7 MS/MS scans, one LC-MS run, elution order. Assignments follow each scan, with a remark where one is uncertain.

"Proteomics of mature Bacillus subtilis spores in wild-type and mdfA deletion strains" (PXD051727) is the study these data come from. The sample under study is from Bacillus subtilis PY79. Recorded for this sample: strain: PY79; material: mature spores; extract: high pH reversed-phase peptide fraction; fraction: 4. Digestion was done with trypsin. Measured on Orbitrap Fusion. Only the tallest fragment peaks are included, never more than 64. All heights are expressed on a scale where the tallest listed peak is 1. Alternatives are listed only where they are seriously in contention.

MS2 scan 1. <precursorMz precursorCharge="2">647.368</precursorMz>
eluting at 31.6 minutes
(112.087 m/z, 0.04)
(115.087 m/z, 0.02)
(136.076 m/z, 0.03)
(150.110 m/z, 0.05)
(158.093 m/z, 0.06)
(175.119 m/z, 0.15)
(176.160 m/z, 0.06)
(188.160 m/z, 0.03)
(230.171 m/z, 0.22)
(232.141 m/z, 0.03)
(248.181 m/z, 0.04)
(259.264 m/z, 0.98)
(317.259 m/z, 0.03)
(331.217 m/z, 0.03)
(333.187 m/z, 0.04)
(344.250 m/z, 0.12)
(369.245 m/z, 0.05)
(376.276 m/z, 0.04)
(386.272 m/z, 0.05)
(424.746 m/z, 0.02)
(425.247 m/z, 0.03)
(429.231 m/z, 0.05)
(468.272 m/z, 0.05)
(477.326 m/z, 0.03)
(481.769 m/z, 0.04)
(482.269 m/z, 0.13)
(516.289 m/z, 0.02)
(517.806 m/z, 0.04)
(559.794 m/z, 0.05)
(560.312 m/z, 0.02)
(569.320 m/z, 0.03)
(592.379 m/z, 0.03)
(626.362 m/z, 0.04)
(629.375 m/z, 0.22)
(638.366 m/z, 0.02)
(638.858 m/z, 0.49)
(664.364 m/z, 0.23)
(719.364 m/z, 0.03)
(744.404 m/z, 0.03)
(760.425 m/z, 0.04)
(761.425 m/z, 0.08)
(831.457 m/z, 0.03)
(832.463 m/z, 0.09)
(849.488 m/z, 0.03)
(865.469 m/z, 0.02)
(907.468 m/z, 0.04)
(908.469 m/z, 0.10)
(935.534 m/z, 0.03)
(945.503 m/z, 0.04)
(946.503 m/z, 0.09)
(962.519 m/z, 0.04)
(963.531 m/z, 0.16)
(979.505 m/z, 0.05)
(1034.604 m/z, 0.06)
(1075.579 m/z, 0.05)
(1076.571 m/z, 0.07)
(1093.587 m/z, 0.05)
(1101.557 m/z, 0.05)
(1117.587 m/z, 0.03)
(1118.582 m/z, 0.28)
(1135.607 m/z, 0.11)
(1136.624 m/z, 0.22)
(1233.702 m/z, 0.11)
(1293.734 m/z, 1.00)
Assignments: 175.12 = y1 +R, 232.14 = y2 +G, 516.29 = y5 +ANV, 629.38 = y6 +L, 744.40 = y7 +D, 907.47 = y8 +Y, 386.27 = b1 +[+229.1629]-R, 664.36 = b3 +YD, 424.75 = b5++ +LA, 962.52 = b6 +N, 481.77 = b6++, 158.09 = y1-NH3, 760.43 = b4-NH3, 831.46 = b5-NH3, 945.50 = b6-NH3, 112.09 = immonium R-NH3, 136.08 = immonium Y, 230.17 = cleaved tag, 425.25 = b5++ iso1, 482.27 = b6++ iso1, 761.43 = b4-NH3 iso1, 832.46 = b5-NH3 iso1, 908.47 = y8 iso1, 946.50 = b6-NH3 iso1, 963.53 = b6 iso1
Putative IDs: {"[+229.1629]-RYDLANVGR via the M+1 peak": "secure"}
Share of listed intensity explained: 31%; Bond coverage: 8 of 8

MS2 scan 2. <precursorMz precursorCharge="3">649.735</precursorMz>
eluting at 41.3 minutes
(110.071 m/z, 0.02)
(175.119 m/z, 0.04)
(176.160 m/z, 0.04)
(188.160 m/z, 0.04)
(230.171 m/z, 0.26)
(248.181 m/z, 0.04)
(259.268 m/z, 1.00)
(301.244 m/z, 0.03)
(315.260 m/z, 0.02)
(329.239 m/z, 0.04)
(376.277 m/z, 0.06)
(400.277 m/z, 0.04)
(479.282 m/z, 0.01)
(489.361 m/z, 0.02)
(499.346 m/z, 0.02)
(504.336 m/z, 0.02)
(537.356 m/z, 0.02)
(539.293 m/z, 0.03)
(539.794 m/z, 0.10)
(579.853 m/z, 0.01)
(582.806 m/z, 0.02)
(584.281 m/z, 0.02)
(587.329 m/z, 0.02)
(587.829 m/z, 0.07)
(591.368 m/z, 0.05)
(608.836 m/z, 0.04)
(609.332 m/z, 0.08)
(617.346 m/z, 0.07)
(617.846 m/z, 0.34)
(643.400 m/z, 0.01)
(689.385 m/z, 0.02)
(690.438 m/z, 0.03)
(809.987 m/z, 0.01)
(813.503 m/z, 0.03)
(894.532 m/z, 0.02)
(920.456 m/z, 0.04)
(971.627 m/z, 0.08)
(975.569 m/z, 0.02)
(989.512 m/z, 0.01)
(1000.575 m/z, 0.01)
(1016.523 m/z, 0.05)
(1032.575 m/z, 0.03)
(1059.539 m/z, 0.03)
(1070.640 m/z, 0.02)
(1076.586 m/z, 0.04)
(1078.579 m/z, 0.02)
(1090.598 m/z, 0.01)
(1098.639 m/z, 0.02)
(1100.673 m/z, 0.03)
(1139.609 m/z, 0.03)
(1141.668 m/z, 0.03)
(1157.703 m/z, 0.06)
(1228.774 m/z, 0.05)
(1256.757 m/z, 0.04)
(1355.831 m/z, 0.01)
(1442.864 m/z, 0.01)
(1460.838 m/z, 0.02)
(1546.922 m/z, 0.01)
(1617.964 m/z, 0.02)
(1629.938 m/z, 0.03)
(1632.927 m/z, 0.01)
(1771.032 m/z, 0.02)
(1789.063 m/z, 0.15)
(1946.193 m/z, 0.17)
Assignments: 376.28 = y1 +K[+229.1629], 504.34 = y2 +Q, 591.37 = y3 +S, 690.44 = y4 +V, 975.57 = y7 +EGV, 1090.60 = y8 +D, 1546.92 = y10 +VK[+229.1629], 1617.96 = y11 +A, 329.24 = b1 +[+229.1629]-V, 400.28 = b2 +A, 499.35 = b3 +V, 971.63 = b5 +K[+229.1629]D, 1100.67 = b6 +E, 1157.70 = b7 +G, 1256.76 = b8 +V, 1355.83 = b9 +V, 1442.86 = b10 +S, 479.28 = y7-H2O++, 301.24 = a1, 1228.77 = a8, 643.40 = precursor-H2O+++, 1946.19 = precursor, 230.17 = cleaved tag
Putative IDs: {"[+229.1629]-VAVK[+229.1629]DEGVVSQK[+229.1629] via the M+1 peak": "secure"}
Share of listed intensity explained: 29%; Bond coverage: 11 of 11

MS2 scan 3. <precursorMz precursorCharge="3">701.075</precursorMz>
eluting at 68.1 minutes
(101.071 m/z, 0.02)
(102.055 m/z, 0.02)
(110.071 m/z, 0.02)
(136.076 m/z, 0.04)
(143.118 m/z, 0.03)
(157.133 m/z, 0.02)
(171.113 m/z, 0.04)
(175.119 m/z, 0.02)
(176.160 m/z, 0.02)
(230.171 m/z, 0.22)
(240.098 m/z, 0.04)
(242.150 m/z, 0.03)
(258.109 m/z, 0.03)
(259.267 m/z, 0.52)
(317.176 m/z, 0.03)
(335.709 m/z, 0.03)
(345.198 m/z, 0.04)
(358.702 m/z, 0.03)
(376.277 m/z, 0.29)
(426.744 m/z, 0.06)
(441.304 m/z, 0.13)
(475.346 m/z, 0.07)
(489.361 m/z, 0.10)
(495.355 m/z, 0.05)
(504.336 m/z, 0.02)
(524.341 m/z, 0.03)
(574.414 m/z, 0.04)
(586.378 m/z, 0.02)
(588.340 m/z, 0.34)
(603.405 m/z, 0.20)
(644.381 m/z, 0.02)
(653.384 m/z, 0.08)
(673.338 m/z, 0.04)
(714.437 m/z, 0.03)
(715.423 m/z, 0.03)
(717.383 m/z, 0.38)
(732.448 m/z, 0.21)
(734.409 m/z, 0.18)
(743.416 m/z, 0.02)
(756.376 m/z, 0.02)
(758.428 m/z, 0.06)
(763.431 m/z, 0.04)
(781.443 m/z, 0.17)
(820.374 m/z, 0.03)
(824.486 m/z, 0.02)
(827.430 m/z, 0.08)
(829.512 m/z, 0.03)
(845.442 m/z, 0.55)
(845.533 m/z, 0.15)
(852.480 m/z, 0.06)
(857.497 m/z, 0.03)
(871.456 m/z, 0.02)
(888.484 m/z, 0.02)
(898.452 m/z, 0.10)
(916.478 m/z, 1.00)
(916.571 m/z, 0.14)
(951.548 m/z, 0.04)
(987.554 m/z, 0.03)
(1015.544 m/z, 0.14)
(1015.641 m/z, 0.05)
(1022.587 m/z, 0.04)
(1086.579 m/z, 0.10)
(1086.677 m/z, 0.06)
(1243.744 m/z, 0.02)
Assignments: 376.28 = y1 +K[+229.1629], 489.36 = y2 +L, 603.41 = y3 +N, 732.45 = y4 +E, 845.53 = y5 +I, 916.57 = y6 +A, 1015.64 = y7 +V, 1086.68 = y8 +A, 588.34 = b3 +[+229.1629]-K[+42.0106]GM, 717.38 = b4 +E, 845.44 = b5 +Q, 916.48 = b6 +A, 1015.54 = b7 +V, 1086.58 = b8 +A, 586.38 = y3-NH3, 714.44 = y4-H2O, 715.42 = y4-NH3, 827.43 = b5-H2O, 888.48 = a6, 987.55 = a7, 171.11 = int AV, 240.10 = int EQ-H2O, 242.15 = int AVA, 258.11 = int EQ, 101.07 = immonium Q, 102.06 = immonium E, 143.12 = immonium K(ac), 230.17 = cleaved tag
Putative IDs: {"[+229.1629]-K[+42.0106]GMEQAVAVAIENLK[+229.1629]": "probable"}
Share of listed intensity explained: 66%; Bond coverage: 12 of 14

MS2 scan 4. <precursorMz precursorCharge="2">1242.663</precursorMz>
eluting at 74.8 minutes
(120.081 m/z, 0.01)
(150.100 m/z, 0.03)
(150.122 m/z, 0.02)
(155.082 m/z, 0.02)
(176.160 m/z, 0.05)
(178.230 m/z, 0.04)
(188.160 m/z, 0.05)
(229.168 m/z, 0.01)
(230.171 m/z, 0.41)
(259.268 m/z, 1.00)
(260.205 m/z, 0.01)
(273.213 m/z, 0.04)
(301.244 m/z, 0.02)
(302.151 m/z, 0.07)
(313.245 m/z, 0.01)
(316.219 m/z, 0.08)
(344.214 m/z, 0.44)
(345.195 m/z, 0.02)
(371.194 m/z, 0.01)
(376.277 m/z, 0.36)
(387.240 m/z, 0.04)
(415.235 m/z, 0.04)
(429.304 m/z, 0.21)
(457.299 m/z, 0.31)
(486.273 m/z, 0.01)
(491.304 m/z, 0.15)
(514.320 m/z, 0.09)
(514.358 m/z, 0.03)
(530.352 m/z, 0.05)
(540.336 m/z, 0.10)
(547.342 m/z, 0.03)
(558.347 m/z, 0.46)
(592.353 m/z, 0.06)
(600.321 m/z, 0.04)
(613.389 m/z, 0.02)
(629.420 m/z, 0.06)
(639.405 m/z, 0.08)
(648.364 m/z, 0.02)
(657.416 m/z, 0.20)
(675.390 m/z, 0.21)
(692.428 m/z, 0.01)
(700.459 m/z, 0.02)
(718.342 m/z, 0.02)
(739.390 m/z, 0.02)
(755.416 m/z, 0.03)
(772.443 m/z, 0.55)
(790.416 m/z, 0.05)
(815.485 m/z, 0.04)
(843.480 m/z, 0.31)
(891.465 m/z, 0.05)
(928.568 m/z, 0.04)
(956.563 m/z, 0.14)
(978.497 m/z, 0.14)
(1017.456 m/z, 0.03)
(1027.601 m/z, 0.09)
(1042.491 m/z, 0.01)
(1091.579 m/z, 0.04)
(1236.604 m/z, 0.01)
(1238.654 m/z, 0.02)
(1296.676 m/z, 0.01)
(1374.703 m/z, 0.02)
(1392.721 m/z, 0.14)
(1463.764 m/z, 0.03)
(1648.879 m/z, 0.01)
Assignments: 376.28 = y1 +K[+229.1629], 491.30 = y2 +D, 592.35 = y3 +T, 739.39 = y4 +M[+15.9949], 1042.49 = y7 +STD, 344.21 = b1 +[+229.1629]-N, 457.30 = b2 +I, 558.35 = b3 +T, 657.42 = b4 +V, 772.44 = b5 +N[+0.9840], 843.48 = b6 +A, 956.56 = b7 +I, 1027.60 = b8 +A, 675.39 = y4-CH4SO, 790.42 = y5-CH4SO, 891.47 = y6-CH4SO, 978.50 = y7-CH4SO, 1091.58 = y8-CH4SO, 1238.65 = y9-CH4SO, 1392.72 = y11-CH4SO, 1463.76 = y12-CH4SO, 540.34 = b3-H2O, 639.41 = b4-H2O, 755.42 = b5-NH3, 316.22 = a1, 429.30 = a2, 530.35 = a3, 629.42 = a4, 815.49 = a6, 928.57 = a7, 155.08 = int PG, 302.15 = int PGF, 371.19 = int N[+0.9840]AIA, 415.24 = int PGFI, 120.08 = immonium F, 230.17 = cleaved tag
Putative IDs: {"[+229.1629]-NITVN[+0.9840]AIAPGFISTDM[+15.9949]TDK[+229.1629] via the M+1 peak": "probable"}
Share of listed intensity explained: 75%; Bond coverage: 13 of 18

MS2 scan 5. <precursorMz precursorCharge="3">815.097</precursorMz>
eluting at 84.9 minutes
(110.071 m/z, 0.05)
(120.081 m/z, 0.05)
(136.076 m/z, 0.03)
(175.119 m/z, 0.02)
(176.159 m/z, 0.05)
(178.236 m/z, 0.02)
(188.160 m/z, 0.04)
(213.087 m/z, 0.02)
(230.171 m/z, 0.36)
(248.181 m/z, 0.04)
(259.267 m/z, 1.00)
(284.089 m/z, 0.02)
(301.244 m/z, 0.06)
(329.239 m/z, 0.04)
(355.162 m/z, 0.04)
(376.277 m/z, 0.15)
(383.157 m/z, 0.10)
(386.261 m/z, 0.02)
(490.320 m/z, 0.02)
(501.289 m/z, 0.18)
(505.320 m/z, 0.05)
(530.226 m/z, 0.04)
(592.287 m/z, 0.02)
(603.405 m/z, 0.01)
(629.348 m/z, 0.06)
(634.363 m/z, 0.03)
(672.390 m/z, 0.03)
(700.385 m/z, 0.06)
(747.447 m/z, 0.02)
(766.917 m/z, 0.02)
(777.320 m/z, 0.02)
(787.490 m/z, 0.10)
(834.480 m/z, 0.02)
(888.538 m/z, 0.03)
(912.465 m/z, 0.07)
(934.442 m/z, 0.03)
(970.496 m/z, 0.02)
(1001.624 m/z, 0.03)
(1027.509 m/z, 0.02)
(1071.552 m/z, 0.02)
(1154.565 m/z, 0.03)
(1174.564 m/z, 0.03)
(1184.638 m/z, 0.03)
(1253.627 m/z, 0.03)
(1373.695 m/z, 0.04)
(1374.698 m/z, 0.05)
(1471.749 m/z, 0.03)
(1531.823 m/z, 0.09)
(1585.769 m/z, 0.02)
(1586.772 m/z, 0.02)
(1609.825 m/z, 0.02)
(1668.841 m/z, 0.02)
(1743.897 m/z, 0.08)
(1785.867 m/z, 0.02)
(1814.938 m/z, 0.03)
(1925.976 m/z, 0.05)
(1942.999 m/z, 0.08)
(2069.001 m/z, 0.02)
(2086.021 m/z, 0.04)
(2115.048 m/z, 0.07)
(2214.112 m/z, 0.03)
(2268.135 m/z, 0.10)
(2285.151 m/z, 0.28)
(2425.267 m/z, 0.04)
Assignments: -
Putative IDs: unknown

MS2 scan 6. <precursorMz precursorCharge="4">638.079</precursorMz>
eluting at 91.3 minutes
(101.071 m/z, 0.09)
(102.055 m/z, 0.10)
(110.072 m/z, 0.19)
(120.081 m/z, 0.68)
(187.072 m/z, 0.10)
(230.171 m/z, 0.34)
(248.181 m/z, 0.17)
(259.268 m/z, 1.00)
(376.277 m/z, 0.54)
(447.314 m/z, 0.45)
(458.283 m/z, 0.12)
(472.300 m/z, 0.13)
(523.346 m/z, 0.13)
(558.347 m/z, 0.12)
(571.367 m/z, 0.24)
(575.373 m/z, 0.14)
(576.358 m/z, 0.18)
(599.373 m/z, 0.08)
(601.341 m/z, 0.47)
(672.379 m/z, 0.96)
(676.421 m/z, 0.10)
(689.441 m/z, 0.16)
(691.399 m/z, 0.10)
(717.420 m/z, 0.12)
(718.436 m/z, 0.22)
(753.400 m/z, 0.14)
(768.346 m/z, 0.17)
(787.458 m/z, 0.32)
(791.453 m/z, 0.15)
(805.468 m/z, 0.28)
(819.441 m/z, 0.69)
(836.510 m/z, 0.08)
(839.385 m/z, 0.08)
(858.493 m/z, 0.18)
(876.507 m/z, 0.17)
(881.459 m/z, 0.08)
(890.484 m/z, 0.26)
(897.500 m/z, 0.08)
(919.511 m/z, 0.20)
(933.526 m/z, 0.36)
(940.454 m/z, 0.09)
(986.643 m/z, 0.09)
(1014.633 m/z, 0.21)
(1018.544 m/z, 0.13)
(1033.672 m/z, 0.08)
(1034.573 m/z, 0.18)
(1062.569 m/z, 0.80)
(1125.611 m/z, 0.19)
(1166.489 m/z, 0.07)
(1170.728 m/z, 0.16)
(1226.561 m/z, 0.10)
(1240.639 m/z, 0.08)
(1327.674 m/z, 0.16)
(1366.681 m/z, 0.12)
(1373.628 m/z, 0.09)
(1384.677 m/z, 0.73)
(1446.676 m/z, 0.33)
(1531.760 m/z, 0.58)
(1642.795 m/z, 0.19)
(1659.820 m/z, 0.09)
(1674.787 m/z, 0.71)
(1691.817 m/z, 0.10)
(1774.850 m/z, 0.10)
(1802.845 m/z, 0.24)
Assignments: 376.28 = y1 +K[+229.1629], 447.31 = y2 +A, 575.37 = y3 +Q, 676.42 = y4 +T, 1240.64 = y9, 1327.67 = y10 +S, 1531.76 = y12 +FG, 1659.82 = y13 +Q, 472.30 = b2 +[+229.1629]-EL, 601.34 = b3 +E, 672.38 = b4 +A, 819.44 = b5 +F, 890.48 = b6 +A, 1018.54 = b7 +Q, 1446.68 = b11, 1674.79 = b13 +LD, 1802.85 = b14 +Q, 558.35 = y3-NH3, 858.49 = y6-NH3, 1366.68 = y11-H2O, 1642.80 = y13-NH3, 791.45 = a5, 1774.85 = a14, 101.07 = immonium Q, 102.06 = immonium E, 120.08 = immonium F, 230.17 = cleaved tag
Putative IDs: {"[+229.1629]-ELEAFAQFGSDLDQATQAK[+229.1629] plus a sodium ion in place of a proton (+21.982 Da), site not determined": "probable"}

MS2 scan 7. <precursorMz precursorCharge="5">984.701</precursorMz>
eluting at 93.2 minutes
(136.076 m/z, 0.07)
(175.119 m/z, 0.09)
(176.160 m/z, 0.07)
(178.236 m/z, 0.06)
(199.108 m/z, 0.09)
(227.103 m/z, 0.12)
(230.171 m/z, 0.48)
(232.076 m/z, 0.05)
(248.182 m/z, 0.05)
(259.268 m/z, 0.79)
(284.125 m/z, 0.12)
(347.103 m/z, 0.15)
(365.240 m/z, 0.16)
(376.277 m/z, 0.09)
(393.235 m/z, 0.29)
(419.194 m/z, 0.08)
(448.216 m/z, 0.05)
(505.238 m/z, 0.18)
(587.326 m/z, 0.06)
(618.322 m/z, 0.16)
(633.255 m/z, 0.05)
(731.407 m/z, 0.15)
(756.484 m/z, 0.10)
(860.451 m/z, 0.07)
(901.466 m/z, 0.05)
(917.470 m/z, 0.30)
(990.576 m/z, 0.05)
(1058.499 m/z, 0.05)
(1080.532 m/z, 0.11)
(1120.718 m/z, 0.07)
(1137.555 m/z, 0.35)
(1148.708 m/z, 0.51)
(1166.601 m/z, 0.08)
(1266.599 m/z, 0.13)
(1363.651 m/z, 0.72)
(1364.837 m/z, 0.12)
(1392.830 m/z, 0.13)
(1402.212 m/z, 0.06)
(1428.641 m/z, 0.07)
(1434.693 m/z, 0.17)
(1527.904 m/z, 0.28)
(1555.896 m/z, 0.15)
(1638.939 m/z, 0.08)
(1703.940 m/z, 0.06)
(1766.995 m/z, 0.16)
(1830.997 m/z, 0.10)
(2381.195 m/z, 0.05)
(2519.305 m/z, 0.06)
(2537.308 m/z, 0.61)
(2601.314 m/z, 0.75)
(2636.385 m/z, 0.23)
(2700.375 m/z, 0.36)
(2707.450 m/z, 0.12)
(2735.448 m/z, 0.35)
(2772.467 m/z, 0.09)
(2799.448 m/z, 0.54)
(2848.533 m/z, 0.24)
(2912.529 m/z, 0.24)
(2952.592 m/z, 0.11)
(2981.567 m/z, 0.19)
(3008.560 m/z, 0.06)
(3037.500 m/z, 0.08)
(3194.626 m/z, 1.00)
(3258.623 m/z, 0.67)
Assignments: 175.12 = y1 +R, 448.22 = y4 +GSE, 505.24 = y5 +G, 618.32 = y6 +I, 731.41 = y7 +I, 860.45 = y8 +E, 917.47 = y9 +G, 1080.53 = y10 +Y, 1137.56 = y11 +G, 1266.60 = y12 +E, 1363.65 = y13 +P, 1434.69 = y14 +A, 393.24 = b1 +[+229.1629]-Y, 1148.71 = b6, 1392.83 = b8 +PF, 1555.90 = b9 +Y, 1831.00 = b11 +M[+15.9949]Q, 2601.31 = b18, 2700.38 = b19 +V, 2799.45 = b20 +V, 2912.53 = b21 +L, 3258.62 = b24 +C[+57.0215]AD, 1638.94 = b10-CH4SO, 1767.00 = b11-CH4SO, 2537.31 = b18-CH4SO, 2636.39 = b19-CH4SO, 2735.45 = b20-CH4SO, 2848.53 = b21-CH4SO, 3008.56 = b22-CH4SO, 3194.63 = b24-CH4SO, 365.24 = a1, 1120.72 = a6, 1364.84 = a8, 1527.90 = a9, 199.11 = int PT, 227.10 = int PE, 232.08 = int C[+57.0215]A, 284.13 = int PEG, 347.10 = int C[+57.0215]AD, 633.26 = int PEGYGE, 756.48 = int PTSLK[+229.1629], 136.08 = immonium Y, 230.17 = cleaved tag
Putative IDs: {"[+229.1629]-YPTSLK[+229.1629]PFYM[+15.9949]QPASDREDVVLC[+57.0215]ADLIAPEGYGEIIGGSER via the M+1 peak": "secure"}
Share of listed intensity explained: 82%; Bond coverage: 22 of 39